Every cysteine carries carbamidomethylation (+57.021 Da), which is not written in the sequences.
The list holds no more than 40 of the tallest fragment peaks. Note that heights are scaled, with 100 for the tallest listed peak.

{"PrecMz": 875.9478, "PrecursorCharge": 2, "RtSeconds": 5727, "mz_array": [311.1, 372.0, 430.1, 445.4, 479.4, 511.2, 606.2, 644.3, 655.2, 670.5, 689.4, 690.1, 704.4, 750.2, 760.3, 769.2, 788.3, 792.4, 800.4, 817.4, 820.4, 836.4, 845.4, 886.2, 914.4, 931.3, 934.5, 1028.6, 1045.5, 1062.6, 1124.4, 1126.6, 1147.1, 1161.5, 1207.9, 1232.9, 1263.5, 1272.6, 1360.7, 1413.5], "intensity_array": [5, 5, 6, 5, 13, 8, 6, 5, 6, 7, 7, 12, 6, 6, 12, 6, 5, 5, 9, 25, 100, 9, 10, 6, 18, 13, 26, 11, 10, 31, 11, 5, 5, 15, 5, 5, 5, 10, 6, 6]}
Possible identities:
1) YQVQAVQNPPFSSSAK (0.99)
Mods: none | Elemental formula: C78H119N21O25 | Mass error: +7.1 ppm | Intensity explained: 63% | Bonds covered: 7 of 15 | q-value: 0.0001
Assigned peaks:
y5 479.4
b6 689.4
b7-17 800.4
b7 817.4
y8 820.4
b8-17 914.4
b8 931.3
y9 934.5
b9 1028.6
y10-17 1045.5
y10 1062.6
y11 1161.5
b11 1272.6
y13 1360.7

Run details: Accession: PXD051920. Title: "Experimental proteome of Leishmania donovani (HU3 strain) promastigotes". In terms of species, the sample is from Leishmania donovani. Conditions of this sample: strain: HU3; material: promastigote cells; time: mid-logarithmic growth phase; medium: RPMI with 10% fetal bovine serum and hemin. Proteolytic enzyme: trypsin. What were the spectra measured on? LTQ Orbitrap Velos. Expect fragment mass errors of up to 0.5 m/z.